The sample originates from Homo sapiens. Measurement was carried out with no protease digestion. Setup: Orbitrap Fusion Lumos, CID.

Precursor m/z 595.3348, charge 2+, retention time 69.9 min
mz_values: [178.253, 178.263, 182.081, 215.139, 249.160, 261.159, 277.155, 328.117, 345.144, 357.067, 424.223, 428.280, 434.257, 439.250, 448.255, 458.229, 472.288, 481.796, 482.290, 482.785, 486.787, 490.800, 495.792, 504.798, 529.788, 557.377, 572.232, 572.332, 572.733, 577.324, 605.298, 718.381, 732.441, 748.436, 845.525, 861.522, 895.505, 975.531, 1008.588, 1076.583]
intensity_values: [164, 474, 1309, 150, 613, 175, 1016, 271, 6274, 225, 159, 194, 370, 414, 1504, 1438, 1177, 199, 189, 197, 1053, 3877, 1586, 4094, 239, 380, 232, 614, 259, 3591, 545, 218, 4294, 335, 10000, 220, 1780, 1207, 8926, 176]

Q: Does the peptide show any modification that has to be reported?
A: No.

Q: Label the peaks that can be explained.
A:
y1: 182.081
y2: 345.144
y3: 458.229
y4: 605.298
y5: 718.381
y7: 975.531
y8: 1076.583
b2: 215.139
b4: 472.288
b6: 732.441
b7: 845.525
b8: 1008.588
b8^2+: 504.798
y8-H2O^2+: 529.788
b8-H2O^2+: 495.792
internal LY-CO: 249.160
internal LF: 261.159
internal LY: 277.155
internal FLY: 424.223

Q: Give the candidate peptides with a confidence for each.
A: ITTRLFLYY
Est. probability: 99%

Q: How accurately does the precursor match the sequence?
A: Using the theoretical m/z of 595.3344, one obtains an error of +0.6 ppm.